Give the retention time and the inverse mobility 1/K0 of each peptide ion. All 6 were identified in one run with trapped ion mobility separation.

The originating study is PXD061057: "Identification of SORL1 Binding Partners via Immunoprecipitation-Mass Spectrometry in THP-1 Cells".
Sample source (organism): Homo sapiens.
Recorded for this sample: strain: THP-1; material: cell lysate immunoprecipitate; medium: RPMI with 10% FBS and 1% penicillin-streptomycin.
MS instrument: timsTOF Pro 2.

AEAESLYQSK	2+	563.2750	19.9	0.878
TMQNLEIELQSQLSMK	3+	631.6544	59.7	0.875
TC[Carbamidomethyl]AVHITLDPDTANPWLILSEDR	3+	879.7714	65.2	0.962
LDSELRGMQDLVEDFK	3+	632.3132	59.6	0.823
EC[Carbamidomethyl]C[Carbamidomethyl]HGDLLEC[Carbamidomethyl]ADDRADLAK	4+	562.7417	33.6	0.872
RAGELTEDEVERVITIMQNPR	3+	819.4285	57.2	1.026